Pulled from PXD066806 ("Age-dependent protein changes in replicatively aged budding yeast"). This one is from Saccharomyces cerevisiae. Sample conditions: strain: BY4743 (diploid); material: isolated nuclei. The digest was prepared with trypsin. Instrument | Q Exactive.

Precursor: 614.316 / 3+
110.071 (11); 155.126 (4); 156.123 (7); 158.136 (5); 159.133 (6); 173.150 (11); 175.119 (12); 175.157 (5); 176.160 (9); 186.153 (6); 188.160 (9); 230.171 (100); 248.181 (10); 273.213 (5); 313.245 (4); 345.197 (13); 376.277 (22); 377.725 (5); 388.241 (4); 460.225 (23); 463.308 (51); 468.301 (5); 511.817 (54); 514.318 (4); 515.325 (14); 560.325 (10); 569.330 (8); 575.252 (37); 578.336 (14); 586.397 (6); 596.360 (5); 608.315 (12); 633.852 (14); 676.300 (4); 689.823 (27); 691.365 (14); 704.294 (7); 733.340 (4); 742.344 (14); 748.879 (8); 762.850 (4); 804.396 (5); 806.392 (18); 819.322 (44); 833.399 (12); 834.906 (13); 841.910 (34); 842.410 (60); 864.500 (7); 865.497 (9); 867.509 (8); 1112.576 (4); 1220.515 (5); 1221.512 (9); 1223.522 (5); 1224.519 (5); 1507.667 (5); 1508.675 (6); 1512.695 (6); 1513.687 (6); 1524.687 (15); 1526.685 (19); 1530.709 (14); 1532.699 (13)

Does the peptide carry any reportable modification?
Yep: a TMT 6/10/11-plex tag on the N-terminus, a TMT 6/10/11-plex tag on K7 and a TMT 6/10/11-plex tag on K10.

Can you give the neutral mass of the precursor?
With 1.00728 as the proton mass, (m/z − 1.00728) × 3 = 1839.926 Da.

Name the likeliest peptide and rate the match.
(+229.16)-DDDEDSK(+229.16)DSK(+229.16)
Posterior probability: 0.99
Competing matches: none

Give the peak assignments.
intact tag 230.171; y5 2+ 511.817; y2 463.308; b5 819.322; b3 575.252; b8 2+ 689.823; b2 460.225; y1 376.277; y3 578.336; y8 2+ 691.365; y7 2+ 633.852; b1 345.197; p-H2O 3+ 608.315; y3-H2O 560.325; y6 2+ 569.330; y9 2+ 748.879; b4 704.294; y4 2+ 468.301; a4 676.300; b9 2+ 733.340

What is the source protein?
Nucleolar protein 58 (NOP58, Q12499), residues 462 to 471.